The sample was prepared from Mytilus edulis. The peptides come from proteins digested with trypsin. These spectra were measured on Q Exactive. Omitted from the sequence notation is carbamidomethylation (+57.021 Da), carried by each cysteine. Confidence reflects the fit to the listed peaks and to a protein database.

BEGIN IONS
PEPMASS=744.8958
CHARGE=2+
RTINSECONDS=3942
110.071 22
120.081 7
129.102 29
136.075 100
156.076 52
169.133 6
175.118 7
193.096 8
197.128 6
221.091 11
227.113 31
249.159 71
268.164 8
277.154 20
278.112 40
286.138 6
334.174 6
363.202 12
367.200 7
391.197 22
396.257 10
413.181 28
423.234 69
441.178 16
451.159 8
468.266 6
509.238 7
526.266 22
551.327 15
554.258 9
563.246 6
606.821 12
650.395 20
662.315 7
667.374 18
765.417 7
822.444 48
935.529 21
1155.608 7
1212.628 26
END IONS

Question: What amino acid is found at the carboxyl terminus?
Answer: Histidine, symbol H.

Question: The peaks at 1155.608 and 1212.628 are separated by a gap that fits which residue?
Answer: They sit 57.020 apart, and that matches glycine (G) (residue mass 57.021).

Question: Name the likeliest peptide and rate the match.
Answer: IYGGYIGDVKPVAH
Chance of being right: 99%

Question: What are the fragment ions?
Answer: y1 (156.076) | y2 (227.113) | y4 (423.234) | y5 (551.327) | y6 (650.395) | y7 (765.417) | y8 (822.444) | y9 (935.529) | y9²⁺ (468.266) | y11 (1155.608) | y12 (1212.628) | y12²⁺ (606.821) | b2 (277.154) | b3 (334.174) | b4 (391.197) | b5 (554.258) | a2 (249.159) | a4 (363.202) | a5 (526.266) | PV-CO internal (169.133) | YG-CO internal (193.096) | PV internal (197.128) | YG internal (221.091) | PVA internal (268.164) | YGG internal (278.112) | IGD internal (286.138) | KPVA internal (396.257) | YGGY internal (441.178) | imm(H) (110.071) | imm(Y) (136.075)